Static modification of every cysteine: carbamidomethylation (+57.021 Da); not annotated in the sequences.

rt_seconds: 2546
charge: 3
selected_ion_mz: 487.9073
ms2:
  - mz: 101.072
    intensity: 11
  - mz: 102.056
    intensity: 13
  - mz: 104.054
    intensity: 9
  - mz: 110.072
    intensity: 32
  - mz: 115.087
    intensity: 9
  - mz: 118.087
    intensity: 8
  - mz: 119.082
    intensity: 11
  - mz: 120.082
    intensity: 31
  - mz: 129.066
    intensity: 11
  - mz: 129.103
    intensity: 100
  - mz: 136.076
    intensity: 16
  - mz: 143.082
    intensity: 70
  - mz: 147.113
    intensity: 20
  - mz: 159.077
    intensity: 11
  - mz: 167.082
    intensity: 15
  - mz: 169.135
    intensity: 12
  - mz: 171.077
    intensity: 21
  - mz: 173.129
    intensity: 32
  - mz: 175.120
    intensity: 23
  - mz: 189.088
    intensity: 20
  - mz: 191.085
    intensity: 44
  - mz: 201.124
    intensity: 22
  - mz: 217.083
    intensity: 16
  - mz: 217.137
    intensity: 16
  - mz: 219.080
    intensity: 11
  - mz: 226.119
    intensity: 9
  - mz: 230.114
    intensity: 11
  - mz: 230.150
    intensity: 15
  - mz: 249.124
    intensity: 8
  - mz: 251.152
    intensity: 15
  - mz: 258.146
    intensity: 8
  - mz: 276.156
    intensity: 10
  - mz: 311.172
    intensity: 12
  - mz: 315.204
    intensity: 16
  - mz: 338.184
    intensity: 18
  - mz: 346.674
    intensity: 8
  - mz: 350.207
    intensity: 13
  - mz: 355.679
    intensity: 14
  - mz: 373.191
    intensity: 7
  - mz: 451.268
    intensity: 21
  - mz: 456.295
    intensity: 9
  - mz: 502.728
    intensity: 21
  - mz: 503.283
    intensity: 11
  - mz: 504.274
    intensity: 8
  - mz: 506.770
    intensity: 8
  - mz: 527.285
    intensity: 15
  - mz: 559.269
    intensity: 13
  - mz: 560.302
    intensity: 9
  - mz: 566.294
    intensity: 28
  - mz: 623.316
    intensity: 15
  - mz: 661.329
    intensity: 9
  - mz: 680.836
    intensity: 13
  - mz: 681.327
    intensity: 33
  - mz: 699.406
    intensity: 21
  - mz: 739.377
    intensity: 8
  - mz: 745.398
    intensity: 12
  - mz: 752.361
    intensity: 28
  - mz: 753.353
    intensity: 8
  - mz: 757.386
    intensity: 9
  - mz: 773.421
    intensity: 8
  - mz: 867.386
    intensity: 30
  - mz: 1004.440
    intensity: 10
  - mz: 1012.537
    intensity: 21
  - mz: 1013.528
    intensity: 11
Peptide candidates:
#1 TDKLHDADDLYR	99%
Modified residues: none
Error: +7.2 ppm
Explained intensity: 32%
Bond coverage: 11 of 11
Protein match: Spectrin beta chain (NEMVEDRAFT_v1g165235, A7S1C0)
Precursor neutral mass: 1460.700 Da
Marked peaks: 681.327 (y5) | 110.072 (imm(H)) | 867.386 (y7) | 752.361 (y6) | 566.294 (y4) | 175.120 (y1) | 451.268 (y3) | 502.728 (y8^2) | 189.088 (a2) | 338.184 (y2) | 136.076 (imm(Y)) | 217.083 (b2) | 623.316 (y10^2) | 355.679 (b6^2) | 559.269 (y9^2) | 680.836 (y11^2) | 1004.440 (y8) | 346.674 (b6-H2O^2)

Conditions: The sample was taken from Nematostella vectensis. Sample details: material: whole polyps (3 females pooled); strain: North Carolina population; treatment: control (20 °C, normal conditions). Enzyme: trypsin. The peptide ions were fragmented by HCD; the mass spectrometer was Q Exactive.